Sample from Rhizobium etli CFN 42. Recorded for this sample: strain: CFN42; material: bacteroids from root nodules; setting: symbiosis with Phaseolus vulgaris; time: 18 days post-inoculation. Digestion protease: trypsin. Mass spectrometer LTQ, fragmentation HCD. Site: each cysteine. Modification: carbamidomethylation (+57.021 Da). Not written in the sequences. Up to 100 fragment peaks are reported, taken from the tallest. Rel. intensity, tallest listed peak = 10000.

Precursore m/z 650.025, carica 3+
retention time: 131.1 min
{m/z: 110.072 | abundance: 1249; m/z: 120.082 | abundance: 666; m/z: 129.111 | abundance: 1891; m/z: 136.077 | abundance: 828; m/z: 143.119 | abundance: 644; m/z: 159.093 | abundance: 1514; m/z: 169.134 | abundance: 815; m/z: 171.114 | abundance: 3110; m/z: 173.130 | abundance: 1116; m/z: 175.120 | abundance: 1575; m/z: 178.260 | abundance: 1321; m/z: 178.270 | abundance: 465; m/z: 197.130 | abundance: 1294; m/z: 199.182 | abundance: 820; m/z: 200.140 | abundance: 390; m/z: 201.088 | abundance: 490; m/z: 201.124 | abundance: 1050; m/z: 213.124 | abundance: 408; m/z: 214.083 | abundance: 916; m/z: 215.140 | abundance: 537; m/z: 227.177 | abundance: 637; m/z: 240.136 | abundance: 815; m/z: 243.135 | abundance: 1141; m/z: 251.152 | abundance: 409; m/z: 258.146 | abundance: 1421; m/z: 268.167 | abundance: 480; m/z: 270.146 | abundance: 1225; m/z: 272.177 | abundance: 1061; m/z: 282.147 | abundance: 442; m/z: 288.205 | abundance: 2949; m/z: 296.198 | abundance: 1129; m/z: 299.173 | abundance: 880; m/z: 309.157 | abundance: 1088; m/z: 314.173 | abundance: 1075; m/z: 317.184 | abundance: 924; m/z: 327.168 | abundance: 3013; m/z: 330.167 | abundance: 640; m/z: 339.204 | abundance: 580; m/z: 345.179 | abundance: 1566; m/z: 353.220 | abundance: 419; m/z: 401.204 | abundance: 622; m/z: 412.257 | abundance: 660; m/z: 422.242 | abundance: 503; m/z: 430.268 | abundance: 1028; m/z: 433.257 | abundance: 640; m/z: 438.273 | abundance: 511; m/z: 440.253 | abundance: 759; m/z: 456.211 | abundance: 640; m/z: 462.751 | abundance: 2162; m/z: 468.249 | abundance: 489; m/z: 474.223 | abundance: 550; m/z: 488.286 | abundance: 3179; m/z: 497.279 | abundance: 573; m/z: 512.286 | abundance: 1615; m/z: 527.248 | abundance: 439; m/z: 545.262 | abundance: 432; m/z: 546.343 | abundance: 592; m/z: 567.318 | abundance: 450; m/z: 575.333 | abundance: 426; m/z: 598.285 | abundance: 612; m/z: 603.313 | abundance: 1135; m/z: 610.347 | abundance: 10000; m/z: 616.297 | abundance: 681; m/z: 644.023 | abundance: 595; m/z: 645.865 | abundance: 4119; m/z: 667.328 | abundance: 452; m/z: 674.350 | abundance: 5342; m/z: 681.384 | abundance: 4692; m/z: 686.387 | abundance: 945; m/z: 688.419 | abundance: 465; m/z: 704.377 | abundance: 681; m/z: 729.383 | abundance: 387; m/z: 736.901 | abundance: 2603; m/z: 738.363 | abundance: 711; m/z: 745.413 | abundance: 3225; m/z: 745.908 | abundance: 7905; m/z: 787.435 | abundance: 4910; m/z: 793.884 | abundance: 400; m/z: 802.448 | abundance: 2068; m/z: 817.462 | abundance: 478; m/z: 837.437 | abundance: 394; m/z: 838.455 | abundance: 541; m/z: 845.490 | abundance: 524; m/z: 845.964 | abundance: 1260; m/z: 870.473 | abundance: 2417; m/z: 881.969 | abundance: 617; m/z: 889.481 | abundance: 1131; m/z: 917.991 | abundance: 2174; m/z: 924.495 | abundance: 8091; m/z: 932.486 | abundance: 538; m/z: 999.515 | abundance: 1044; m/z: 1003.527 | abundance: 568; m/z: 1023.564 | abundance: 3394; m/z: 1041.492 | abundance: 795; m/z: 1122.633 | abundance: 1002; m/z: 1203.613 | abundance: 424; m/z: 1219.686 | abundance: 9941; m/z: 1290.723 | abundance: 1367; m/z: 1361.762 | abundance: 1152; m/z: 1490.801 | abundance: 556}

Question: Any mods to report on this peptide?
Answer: No modification to report.

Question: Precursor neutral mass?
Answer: Result 1947.053 Da; calc: (m/z − 1.00728) × 3.

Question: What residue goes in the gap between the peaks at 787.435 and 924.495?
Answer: For a gap of 137.060, the match is histidine (H), with residue mass 137.059.

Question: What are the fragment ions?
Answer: 610.347 (y11++) | 1219.686 (y11) | 924.495 (y8) | 745.908 (y14++) | 674.350 (y6) | 787.435 (y7) | 681.384 (y13++) | 645.865 (y12++) | 1023.564 (y9) | 488.286 (y4) | 171.114 (b2) | 327.168 (b4-H2O) | 288.205 (y2) | 736.901 (y14-H2O++) | 917.991 (y18++) | 462.751 (y8++) | 802.448 (y15++) | 512.286 (y9++) | 175.120 (y1) | 345.179 (b4) | 258.146 (b3) | 1290.723 (y12) | 197.130 (internal-PV) | 845.964 (y16++) | 110.072 (H immonium) | 1361.762 (y13) | 243.135 (internal-LE) | 603.313 (y5) | 889.481 (y17++) | 296.198 (internal-PVV) | 173.130 (internal-SL-CO) | 314.173 (internal-LEA) | 201.124 (internal-SL) | 1122.633 (y10) | 317.184 (a4) | 240.136 (b3-H2O) | 169.134 (internal-PV-CO) | 440.253 (b5-H2O) | 143.119 (a2) | 330.167 (internal-SLE) | 433.257 (internal-PVVH) | 401.204 (internal-SLEA) | 644.023 (prec-H2O+++) | 546.343 (internal-PVVHI) | 339.204 (internal-AAPV) | 1490.801 (y14) | 215.140 (internal-LE-CO) | 201.088 (internal-EA) | 268.167 (internal-APV) | 251.152 (internal-HI) | 729.383 (b8)

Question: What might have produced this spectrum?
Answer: IGSSLEAAPVVHIADAELR
Match confidence: 99%

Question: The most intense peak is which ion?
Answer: At m/z 610.347: y11++, corresponding to the last 11 residues (PVVHIADAELR), charge 2+.